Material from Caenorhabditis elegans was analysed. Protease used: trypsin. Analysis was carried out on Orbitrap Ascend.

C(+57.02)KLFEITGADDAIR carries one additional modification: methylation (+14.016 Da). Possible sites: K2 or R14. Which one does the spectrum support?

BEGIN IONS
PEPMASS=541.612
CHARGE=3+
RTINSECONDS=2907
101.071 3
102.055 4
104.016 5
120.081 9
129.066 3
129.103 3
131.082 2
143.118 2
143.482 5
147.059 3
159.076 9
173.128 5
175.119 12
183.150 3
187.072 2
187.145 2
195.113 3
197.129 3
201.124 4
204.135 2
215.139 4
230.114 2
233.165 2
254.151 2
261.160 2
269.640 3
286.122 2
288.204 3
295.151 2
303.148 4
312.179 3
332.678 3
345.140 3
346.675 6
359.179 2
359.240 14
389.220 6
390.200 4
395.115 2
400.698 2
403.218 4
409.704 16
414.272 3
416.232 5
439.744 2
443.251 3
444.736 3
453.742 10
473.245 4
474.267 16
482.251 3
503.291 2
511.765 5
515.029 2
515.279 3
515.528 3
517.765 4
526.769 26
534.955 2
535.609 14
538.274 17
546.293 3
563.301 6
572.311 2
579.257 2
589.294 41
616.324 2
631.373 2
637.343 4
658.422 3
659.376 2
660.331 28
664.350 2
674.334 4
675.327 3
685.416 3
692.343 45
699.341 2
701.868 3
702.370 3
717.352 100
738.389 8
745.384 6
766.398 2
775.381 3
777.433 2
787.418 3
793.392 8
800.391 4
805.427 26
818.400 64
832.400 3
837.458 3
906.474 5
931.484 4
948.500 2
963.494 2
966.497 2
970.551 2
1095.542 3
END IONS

The peptide is C(+57.02)K(+14.02)LFEITGADDAIR; the site is K2. Compatible with b5 at 692.343, y7 at 717.352 and y8 at 818.400: K2. Not compatible: R14.

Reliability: 0.90
Interpreted peaks: 175.119 y1; 288.204 y2; 359.240 y3; 474.267 y4; 589.294 y5; 295.151 y5++; 660.331 y6; 717.352 y7; 359.179 y7++; 818.400 y8; 409.704 y8++; 931.484 y9; 303.148 b2; 416.232 b3; 563.301 b4; 692.343 b5; 346.675 b5++; 805.427 b6; 403.218 b6++; 906.474 b7; 453.742 b7++; 963.494 b8; 482.251 b8++; 517.765 b9++; 699.341 y7-H2O; 800.391 y8-H2O; 400.698 y8-H2O++; 286.122 b2-NH3; 674.334 b5-H2O; 787.418 b6-H2O; 444.736 b7-H2O++; 473.245 b8-H2O++; 664.350 a5; 777.433 a6; 535.609 parent-H2O+++; 101.071 int(GA-CO); 129.066 int(GA); 131.082 int(TG-CO); 159.076 int(TG); 187.072 int(AD); 187.145 int(IT-CO); 197.129 int(IT-H2O); 215.139 int(IT); 230.114 int(TGA); 233.165 int(LF-CO); 261.160 int(LF); 345.140 int(TGAD); 390.200 int(LFE); 102.055 E immonium; 120.081 F immonium